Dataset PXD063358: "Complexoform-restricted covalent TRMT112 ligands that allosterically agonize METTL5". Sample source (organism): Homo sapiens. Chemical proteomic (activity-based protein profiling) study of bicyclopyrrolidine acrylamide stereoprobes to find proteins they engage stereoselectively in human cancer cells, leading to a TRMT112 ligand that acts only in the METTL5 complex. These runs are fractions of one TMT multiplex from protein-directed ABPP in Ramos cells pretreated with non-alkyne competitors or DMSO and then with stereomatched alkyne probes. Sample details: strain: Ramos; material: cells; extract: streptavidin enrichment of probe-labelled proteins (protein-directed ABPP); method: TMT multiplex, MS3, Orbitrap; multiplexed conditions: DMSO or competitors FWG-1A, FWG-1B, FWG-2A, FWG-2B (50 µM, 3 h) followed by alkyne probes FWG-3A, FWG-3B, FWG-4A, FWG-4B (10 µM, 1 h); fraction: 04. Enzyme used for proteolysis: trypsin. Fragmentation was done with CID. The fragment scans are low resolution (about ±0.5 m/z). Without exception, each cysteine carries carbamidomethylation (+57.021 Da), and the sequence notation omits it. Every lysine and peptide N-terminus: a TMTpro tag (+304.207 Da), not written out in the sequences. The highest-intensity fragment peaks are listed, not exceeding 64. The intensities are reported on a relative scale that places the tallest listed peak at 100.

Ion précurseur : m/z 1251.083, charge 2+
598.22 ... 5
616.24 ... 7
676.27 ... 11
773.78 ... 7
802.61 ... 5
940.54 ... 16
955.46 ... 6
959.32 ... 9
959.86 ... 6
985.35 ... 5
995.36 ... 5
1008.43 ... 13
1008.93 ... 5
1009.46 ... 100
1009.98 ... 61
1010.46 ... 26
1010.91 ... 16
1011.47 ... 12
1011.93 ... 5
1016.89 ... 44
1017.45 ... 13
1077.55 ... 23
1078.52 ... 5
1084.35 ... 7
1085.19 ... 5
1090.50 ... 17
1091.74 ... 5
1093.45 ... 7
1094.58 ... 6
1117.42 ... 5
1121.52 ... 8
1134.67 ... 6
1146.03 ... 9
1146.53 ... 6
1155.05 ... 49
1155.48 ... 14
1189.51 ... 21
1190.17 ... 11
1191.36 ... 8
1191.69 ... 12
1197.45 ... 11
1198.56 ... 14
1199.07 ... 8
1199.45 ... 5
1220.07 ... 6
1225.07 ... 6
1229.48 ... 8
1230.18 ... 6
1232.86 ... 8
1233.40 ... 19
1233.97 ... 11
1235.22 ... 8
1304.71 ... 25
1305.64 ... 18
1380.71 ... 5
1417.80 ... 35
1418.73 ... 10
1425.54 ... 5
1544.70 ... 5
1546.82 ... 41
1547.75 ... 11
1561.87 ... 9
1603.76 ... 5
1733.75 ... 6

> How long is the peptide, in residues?
19 residues long.

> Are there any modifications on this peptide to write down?
Nope.

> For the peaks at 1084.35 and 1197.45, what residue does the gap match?
The gap comes to 113.10. The residue that fits is leucine or isoleucine (L/I), residue mass 113.08.

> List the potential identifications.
{"EIETYHNLLEGGQEDFESS": "high"}

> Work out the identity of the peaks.
955.46 → y9
1084.35 → y10
1197.45 → y11
1561.87 → y14
676.27 → b3
940.54 → b5
1077.55 → b6
1191.69 → b7
1304.71 → b8
1417.80 → b9
1546.82 → b10
1603.76 → b11
1016.89 → b15^2+
1155.05 → b17^2+
1198.56 → b18^2+
1544.70 → y14-NH3
1078.52 → b6 iso1
1085.19 → y10 iso1
1305.64 → b8 iso1
1418.73 → b9 iso1
1547.75 → b10 iso1

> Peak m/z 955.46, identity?
The annotation at m/z 955.46 is y9, which stands for the last 9 residues (GGQEDFESS), charge 1+.

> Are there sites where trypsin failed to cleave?
None present.